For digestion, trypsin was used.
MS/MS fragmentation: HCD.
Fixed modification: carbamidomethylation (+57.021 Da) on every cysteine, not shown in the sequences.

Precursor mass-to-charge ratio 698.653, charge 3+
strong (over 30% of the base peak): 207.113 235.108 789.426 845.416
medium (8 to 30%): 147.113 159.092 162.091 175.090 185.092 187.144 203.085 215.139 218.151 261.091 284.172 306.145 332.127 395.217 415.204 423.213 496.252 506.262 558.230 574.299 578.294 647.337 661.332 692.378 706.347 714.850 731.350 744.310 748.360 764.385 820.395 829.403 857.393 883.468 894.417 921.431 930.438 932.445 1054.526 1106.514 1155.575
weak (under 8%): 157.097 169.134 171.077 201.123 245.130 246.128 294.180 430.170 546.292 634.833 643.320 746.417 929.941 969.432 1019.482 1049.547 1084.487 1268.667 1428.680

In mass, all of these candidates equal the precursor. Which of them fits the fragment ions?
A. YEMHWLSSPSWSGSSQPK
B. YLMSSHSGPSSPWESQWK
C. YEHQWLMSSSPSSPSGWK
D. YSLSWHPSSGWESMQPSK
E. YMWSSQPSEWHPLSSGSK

Answer: C
Tally of matched b and y ions: 2 for A, 1 for B, 13 for C, 1 for D and 1 for E.

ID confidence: confident, 99%
Annotated peaks: 147.11 = y1; 574.30 = y5; 661.33 = y6; 748.36 = y7; 845.42 = y8; 423.21 = y8^2+; 932.45 = y9; 1019.48 = y10; 1106.51 = y11; 430.17 = b3; 558.23 = b4; 744.31 = b5; 857.39 = b6; 643.32 = y6-H2O; 829.40 = a6; 159.09 = W immonium
Another precursor seems to contribute: SFAMEVCLTGNHVTAQEAK (3+), giving 218.15 = y2; 235.11 = b2; 306.15 = b3; 546.29 = y5; 647.34 = y6; 883.47 = y8; 1054.53 = y10; 1155.58 = y11; 1268.67 = y12